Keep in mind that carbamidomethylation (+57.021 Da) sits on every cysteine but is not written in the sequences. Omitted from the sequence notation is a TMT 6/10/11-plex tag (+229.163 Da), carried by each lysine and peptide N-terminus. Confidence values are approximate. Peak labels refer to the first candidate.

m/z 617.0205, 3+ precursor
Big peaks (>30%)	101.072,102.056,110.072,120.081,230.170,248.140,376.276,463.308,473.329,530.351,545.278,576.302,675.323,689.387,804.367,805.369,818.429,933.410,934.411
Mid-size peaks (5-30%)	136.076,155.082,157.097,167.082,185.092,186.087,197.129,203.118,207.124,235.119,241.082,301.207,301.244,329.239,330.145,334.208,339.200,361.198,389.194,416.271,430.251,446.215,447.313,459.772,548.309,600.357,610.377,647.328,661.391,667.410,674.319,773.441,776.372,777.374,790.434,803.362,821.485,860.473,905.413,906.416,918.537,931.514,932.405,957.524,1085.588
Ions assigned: 376.276 y1; 473.329 y2; 530.351 y3; 667.410 y4; 334.208 y4++; 821.485 y6; 918.537 y7; 459.772 y7++; 329.239 b1; 416.271 b2; 576.302 b3; 689.387 b4; 818.429 b5; 931.514 b6; 1085.588 b8; 301.244 a1; 548.309 a3; 661.391 a4; 790.434 a5; 389.194 internal PGPH; 446.215 internal PGPHG; 102.056 imm E; 110.072 imm H; 230.170 cleaved tag
Interpretation: VSCLEIPGPHGPK (confidence 0.99)
PTMs: only the fixed ones | Molecular formula: C77[13C]8H139N19[15N]2O22S | Calculated mass: 1848.0333 Da | Explained intensity: 46% | Cleavages seen: 12 of 12 | Protein: Collagen alpha-2(VI) chain (Col6a2, Q02788) | Protein positions: 264-276 | Protein's organism: Mus musculus | Order not fixed by the main ion series: none

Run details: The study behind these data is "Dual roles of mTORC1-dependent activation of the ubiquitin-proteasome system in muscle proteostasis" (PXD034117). The biological material was derived from Mus musculus. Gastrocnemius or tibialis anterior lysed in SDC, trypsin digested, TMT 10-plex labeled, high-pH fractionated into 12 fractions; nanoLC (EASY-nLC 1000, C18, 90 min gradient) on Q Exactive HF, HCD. The peptides result from digestion with trypsin. The instrument was Q Exactive HF.